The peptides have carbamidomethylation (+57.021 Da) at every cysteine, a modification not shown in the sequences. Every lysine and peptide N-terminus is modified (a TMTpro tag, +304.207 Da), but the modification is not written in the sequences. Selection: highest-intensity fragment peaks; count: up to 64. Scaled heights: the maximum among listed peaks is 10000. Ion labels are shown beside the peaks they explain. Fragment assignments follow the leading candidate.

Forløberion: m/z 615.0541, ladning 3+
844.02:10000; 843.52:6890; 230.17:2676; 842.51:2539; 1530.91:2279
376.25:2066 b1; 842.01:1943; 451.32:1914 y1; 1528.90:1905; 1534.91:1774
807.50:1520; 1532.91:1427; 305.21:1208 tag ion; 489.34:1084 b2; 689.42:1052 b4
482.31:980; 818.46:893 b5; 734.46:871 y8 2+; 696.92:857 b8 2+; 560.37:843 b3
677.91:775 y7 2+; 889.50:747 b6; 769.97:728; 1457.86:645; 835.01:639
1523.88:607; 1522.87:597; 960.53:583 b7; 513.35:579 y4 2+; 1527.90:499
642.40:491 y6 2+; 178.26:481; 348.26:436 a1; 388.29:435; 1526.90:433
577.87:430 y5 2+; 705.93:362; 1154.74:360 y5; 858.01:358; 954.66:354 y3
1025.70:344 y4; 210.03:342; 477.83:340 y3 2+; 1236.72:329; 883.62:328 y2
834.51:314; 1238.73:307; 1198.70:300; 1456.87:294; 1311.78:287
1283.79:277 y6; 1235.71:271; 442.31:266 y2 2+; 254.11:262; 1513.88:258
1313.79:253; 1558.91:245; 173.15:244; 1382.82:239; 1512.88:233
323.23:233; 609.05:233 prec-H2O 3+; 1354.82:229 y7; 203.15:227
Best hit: ALAEEAAKK, firm
Mods: only the fixed ones | Formula: C64[13C]21H146N14[15N]6O23 | Monoisotopic mass: 1842.1396 Da | Bonds covered: 8 of 8 | From protein: Laminin subunit gamma-1 (Lamc1, P02468) | Position in protein: 1345-1353 | Measured neutral mass: 1842.140 Da | Stretches of unproven order: none

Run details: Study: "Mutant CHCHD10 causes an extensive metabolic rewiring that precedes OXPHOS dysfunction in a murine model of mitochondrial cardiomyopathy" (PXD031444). This one is from Mus musculus. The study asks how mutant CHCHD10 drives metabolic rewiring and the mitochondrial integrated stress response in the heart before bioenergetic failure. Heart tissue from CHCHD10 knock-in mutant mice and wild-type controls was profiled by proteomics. Sample conditions: material: heart. Peptides were generated by digestion with trypsin. The fragmentation method was HCD, and the measurements were made on Orbitrap Fusion Lumos.